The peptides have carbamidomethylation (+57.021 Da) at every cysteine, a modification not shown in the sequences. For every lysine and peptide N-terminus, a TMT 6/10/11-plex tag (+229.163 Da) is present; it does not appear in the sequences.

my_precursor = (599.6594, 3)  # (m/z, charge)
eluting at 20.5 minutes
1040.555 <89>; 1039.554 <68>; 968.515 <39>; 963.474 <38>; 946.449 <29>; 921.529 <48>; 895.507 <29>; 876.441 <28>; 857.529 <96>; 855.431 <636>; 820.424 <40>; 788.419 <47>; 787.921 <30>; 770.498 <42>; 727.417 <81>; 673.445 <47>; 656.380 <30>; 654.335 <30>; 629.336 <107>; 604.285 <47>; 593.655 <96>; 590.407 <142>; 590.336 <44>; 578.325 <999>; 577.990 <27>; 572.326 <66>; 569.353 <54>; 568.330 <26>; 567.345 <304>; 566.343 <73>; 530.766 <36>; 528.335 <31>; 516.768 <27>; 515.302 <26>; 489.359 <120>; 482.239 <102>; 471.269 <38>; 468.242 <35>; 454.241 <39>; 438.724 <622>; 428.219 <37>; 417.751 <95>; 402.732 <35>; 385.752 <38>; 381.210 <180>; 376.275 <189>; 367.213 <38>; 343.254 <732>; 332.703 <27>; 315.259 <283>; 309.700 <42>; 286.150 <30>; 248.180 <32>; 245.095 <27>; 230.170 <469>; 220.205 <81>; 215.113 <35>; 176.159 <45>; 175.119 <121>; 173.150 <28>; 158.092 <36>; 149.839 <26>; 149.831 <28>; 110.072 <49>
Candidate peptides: {"RPYDDSPM(ox)TLK": "very high"}
Modifications: oxidation on M8
Elemental formula: C73[13C]8H131N17[15N]2O24S
Mass error: +1.1 ppm
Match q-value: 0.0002
From protein: Uncharacterized protein (DQK91_08525, A0A6P1ZIW0)
Residues: 39-49
Taxon: Oceanidesulfovibrio marinus
Labelled peaks:
1040.555 <89> (unassigned); 1039.554 <68> (unassigned); 968.515 <39> (unassigned); 963.474 <38> (b6); 946.449 <29> (b6-NH3); 921.529 <48> (y6); 895.507 <29> (unassigned); 876.441 <28> (b5); 857.529 <96> (y6-CH4SO); 855.431 <636> (unassigned); 820.424 <40> (unassigned); 788.419 <47> (unassigned); 787.921 <30> (unassigned); 770.498 <42> (y5-CH4SO); 727.417 <81> (unassigned); 673.445 <47> (y4-CH4SO); 656.380 <30> (unassigned); 654.335 <30> (unassigned); 629.336 <107> (unassigned); 604.285 <47> (b8++); 593.655 <96> (parent-H2O+++); 590.407 <142> (y3); 590.336 <44> (unassigned); 578.325 <999> (parent-CH4SO+++); 577.990 <27> (unassigned); 572.326 <66> (unassigned); 569.353 <54> (unassigned); 568.330 <26> (unassigned); 567.345 <304> (unassigned); 566.343 <73> (unassigned); 530.766 <36> (b7++); 528.335 <31> (unassigned); 516.768 <27> (unassigned); 515.302 <26> (unassigned); 489.359 <120> (y2); 482.239 <102> (b6++); 471.269 <38> (unassigned); 468.242 <35> (unassigned); 454.241 <39> (unassigned); 438.724 <622> (b5++); 428.219 <37> (unassigned); 417.751 <95> (y5++); 402.732 <35> (unassigned); 385.752 <38> (y5-CH4SO++); 381.210 <180> (b4++); 376.275 <189> (y1); 367.213 <38> (unassigned); 343.254 <732> (unassigned); 332.703 <27> (unassigned); 315.259 <283> (unassigned); 309.700 <42> (unassigned); 286.150 <30> (unassigned); 248.180 <32> (unassigned); 245.095 <27> (unassigned); 230.170 <469> (intact tag); 220.205 <81> (unassigned); 215.113 <35> (unassigned); 176.159 <45> (unassigned); 175.119 <121> (unassigned); 173.150 <28> (unassigned); 158.092 <36> (unassigned); 149.839 <26> (unassigned); 149.831 <28> (unassigned); 110.072 <49> (unassigned)
Probable second peptide in the scan: LPESAPAAGR/2 at m/z 599.34, with 175.12: y1, 471.27: y5, 569.35: b3, 629.34: y7, 656.38: b4, 727.42: b5, 855.43: y9, 895.51: b7

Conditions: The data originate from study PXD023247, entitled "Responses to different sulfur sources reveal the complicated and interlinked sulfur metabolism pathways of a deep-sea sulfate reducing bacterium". The sample is from Oceanidesulfovibrio marinus. Recorded for this sample: run type: fraction series; strain: CS1; material: cells. The digesting enzyme was trypsin. Instrument used: Q Exactive Plus. Fragmentation used: HCD.